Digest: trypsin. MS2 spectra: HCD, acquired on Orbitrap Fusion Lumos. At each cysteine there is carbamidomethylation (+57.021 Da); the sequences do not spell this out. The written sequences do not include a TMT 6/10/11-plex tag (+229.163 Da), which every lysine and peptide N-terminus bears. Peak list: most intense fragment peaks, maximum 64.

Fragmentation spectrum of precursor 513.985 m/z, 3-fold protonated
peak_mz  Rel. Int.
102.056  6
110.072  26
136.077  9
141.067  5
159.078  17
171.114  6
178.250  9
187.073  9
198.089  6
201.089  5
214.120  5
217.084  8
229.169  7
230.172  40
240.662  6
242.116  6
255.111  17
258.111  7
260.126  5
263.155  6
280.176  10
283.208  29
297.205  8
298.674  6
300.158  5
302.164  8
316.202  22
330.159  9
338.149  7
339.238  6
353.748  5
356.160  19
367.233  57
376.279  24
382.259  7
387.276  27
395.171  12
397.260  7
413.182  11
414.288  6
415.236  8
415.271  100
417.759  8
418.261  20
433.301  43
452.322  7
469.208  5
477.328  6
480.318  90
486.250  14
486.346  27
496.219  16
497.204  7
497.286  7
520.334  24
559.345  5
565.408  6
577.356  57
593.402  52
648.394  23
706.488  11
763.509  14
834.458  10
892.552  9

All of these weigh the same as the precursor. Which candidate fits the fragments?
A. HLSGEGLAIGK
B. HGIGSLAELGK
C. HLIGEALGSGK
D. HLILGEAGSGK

D
b and y ions matched to peaks: 5 for A, 3 for B, 9 for C and 16 for D.

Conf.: 0.99
Peak assignments:
102.056: E immonium
110.072: H immonium
159.078: int GE-CO
171.114: int LG
187.073: int GE
201.089: int EA
230.172: whole tag
240.662: b2++
258.111: int GEA
280.176: y4-H2O++
297.205: b3++
300.158: int LGE
339.238: a1
353.748: b4++
367.233: b1
376.279: y1
382.259: b5++
433.301: y2
452.322: a2
480.318: b2
520.334: y3
559.345: y4-H2O
565.408: a3
577.356: y4
593.402: b3
648.394: y5
706.488: b4
763.509: b5
834.458: y7
892.552: b6